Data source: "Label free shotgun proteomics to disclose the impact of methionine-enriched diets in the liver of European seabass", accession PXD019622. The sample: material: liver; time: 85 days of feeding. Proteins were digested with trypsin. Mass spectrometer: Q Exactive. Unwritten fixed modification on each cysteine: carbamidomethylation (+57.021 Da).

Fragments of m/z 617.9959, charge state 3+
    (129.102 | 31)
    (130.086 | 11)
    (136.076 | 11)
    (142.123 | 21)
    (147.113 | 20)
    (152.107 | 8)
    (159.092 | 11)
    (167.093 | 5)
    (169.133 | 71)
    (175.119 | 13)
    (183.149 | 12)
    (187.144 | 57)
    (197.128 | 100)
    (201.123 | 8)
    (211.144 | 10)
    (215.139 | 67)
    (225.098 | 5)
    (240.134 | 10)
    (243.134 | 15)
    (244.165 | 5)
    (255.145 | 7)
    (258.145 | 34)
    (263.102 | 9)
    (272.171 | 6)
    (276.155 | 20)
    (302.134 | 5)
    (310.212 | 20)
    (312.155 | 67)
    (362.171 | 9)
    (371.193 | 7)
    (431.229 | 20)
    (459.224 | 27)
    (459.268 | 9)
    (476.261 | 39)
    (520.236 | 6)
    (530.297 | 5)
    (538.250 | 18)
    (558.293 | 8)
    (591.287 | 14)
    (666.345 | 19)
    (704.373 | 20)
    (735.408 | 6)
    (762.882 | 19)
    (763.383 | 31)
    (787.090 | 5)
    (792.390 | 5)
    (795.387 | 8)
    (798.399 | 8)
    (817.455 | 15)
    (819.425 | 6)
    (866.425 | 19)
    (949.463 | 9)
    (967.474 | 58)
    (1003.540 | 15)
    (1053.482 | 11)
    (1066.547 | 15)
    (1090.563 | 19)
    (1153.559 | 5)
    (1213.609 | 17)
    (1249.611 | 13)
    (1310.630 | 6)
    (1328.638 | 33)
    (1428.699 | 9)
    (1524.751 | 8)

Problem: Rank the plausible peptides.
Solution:
* ITLPVDFVTAEKFDEK: confident

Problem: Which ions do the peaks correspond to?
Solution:
ion	m/z
b2-H2O	197.128
internal-PVD	312.155
b2	215.139
y8	967.474
a2	187.144
y2-H2O	258.145
y11	1328.638
y1-H2O	129.102
y13 2+ 13C	763.383
internal-PVDF	459.224
y2	276.155
b3-H2O	310.212
y1	147.113
y7	866.425
y5	666.345
y13 2+	762.882
y4	538.250
y10	1213.609
y9	1066.547
internal-LP-CO	183.149
y1-NH3	130.086
internal-LP	211.144
internal-VDF	362.171
internal-DF	263.102
y8-H2O	949.463
internal-VT	201.123
y13	1524.751
internal-PVDFV	558.293
y6	795.387
y4-H2O	520.236
y11-H2O	1310.630
y14 2+	819.425
internal-TAE	302.134

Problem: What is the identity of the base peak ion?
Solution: m/z 197.128 corresponds to b2-H2O, i.e. the first 2 residues (IT), charge 1+ after loss of water.